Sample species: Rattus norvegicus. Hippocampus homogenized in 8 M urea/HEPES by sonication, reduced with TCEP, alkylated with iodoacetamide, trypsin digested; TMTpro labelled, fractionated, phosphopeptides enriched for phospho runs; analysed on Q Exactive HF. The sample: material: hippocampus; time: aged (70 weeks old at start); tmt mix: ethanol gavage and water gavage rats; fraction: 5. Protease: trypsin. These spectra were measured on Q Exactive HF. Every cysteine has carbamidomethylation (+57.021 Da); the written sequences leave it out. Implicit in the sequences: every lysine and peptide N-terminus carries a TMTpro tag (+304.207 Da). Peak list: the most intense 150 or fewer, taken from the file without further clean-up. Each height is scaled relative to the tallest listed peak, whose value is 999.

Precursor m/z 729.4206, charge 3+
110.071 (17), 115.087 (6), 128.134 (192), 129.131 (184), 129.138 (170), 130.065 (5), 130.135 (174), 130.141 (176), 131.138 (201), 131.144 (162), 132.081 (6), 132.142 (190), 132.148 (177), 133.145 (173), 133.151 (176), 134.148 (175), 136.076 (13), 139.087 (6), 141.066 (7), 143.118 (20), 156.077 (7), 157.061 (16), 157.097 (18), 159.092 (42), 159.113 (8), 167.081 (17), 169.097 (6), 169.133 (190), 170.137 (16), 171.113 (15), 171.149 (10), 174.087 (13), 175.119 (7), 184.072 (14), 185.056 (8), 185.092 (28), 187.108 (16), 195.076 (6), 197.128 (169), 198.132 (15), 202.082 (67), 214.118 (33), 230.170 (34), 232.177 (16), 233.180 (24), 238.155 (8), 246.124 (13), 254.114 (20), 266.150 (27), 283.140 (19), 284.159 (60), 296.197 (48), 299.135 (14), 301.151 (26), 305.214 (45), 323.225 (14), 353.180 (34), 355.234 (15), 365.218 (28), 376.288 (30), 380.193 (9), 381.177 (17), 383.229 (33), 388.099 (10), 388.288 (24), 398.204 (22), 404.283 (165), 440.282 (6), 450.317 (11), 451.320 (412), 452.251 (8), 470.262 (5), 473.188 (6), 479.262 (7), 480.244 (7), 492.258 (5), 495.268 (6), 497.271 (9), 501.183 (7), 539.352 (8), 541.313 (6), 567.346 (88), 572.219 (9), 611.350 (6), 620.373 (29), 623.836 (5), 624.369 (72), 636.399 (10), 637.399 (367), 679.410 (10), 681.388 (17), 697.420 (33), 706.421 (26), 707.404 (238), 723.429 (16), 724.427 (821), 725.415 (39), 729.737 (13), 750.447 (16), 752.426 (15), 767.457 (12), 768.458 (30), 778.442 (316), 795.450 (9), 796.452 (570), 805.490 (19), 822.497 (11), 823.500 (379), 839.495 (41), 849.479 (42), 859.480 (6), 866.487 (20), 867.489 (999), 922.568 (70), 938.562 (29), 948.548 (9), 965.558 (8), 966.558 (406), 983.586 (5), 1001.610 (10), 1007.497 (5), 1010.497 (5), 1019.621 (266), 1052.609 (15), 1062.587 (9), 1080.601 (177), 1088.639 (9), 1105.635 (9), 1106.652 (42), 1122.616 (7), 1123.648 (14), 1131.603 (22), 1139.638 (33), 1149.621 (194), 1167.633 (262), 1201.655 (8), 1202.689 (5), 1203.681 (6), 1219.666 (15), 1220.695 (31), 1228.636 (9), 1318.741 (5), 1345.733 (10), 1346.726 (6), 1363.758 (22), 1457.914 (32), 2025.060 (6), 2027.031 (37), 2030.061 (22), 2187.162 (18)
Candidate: VYGTAAVNSPVVSWK, confident, 99%
Mods: only the fixed ones
Formula: C89[13C]14H162N20[15N]4O27
Calculated mass: 2185.2392 Da
Cleavages seen: 14 of 14
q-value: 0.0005
From protein: Catenin alpha-2 (Ctnna2, A0ABK0LFY4)
Residues: 906-920
Organism: Rattus norvegicus
Labelled peaks: [(867.489, "b6"), (724.427, "y3"), (796.452, "b5"), (451.320, "y1"), (966.558, "b7"), (823.500, "y4"), (637.399, "y2"), (778.442, "b5-H2O"), (1019.621, "y6"), (1167.633, "b9"), (707.404, "b4-H2O"), (131.138, "reporter"), (1149.621, "b9-H2O"), (128.134, "reporter"), (169.133, "PV-CO internal"), (132.142, "reporter"), (129.131, "reporter"), (132.148, "reporter"), (1080.601, "b8"), (133.151, "reporter"), (130.141, "reporter"), (134.148, "reporter"), (130.135, "reporter"), (133.145, "reporter"), (129.138, "reporter"), (197.128, "PV internal"), (404.283, "b1"), (131.144, "reporter"), (567.346, "b2"), (624.369, "b3"), (922.568, "y5"), (202.082, "NS internal"), (284.159, "SPV internal"), (296.197, "PVV internal"), (305.214, "tag ion"), (159.092, "Imm-W"), (1106.652, "y7"), (849.479, "b6-H2O"), (839.495, "a6"), (725.415, "b4"), (1139.638, "a9"), (697.420, "a4"), (214.118, "VN internal"), (383.229, "SPVV internal"), (1220.695, "y8"), (768.458, "a5"), (376.288, "a1"), (938.562, "a7"), (620.373, "y2-NH3"), (185.092, "SP internal"), (266.150, "SPV-H2O internal"), (706.421, "y3-H2O"), (301.151, "VNS internal"), (1363.758, "b11"), (398.204, "VNSP internal"), (143.118, "AV-CO internal"), (283.140, "VNS-H2O internal"), (805.490, "y4-H2O"), (157.097, "SP-CO internal"), (167.081, "SP-H2O internal"), (187.108, "VS internal"), (170.137, "PV-CO internal M+1"), (171.113, "AV internal"), (1052.609, "a8"), (198.132, "PV internal M+1"), (299.135, "NSP internal"), (184.072, "NS-H2O internal"), (174.087, "NS-CO internal"), (136.076, "Imm-Y"), (1345.733, "b11-H2O"), (1001.610, "y6-H2O"), (1062.587, "b8-H2O"), (948.548, "b7-H2O"), (1088.639, "y7-H2O"), (159.113, "VS-CO internal"), (539.352, "a2"), (1346.726, "b11-H2O M+1"), (169.097, "VS-H2O internal"), (1202.689, "y8-H2O")]